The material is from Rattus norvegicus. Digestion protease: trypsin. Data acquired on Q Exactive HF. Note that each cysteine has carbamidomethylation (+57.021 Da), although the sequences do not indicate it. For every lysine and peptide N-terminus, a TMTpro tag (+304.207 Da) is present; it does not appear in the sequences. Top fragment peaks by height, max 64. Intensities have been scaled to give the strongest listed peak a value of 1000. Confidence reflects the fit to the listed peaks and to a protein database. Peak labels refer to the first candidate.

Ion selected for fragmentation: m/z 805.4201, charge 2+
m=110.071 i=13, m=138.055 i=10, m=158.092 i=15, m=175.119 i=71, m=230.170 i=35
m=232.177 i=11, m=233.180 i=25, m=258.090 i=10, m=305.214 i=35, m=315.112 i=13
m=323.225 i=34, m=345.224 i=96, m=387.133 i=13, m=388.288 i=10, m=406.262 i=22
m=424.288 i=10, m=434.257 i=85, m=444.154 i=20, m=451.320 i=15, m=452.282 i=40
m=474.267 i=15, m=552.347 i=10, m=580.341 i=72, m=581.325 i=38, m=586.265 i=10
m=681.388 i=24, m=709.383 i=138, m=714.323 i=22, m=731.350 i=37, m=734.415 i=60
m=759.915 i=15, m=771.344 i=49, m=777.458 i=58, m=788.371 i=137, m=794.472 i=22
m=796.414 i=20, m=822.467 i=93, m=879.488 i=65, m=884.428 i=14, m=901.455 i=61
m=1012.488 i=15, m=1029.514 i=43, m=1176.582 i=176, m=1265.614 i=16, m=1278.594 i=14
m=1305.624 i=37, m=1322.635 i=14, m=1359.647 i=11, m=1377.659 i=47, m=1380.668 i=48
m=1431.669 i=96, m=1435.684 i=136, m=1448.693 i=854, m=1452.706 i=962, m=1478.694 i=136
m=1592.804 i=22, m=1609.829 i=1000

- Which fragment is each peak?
  175.119 (y_1) | 345.224 (y_3) | 474.267 (y_4) | 731.350 (y_6) | 788.371 (y_7) | 901.455 (y_8) | 1029.514 (y_9) | 1176.582 (y_10) | 434.257 (b_1) | 581.325 (b_2) | 709.383 (b_3) | 822.467 (b_4) | 879.488 (b_5) | 1265.614 (b_8) | 1322.635 (b_9) | 158.092 (y_1-NH3) | 714.323 (y_6-NH3) | 771.344 (y_7-NH3) | 884.428 (y_8-NH3) | 1012.488 (y_9-NH3) | 406.262 (a_1) | 681.388 (a_3) | 794.472 (a_4) | 796.414 (prec-H2O++) | 1609.829 (prec) | 315.112 (int GPC) | 387.133 (int PCE) | 444.154 (int GPCE) | 305.214 (whole tag)

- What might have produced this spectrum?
  EFQIGPCEGIR
Reliability: 99%

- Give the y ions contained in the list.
  y1, y3, y4, y6, y7, y8, y9 and y10.

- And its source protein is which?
  Glutamine synthetase (Glul, P09606), residues 203 to 213.

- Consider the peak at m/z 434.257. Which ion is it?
  The peak at m/z 434.257 is assigned to b_1, which represents the first residue (E), charge 1+.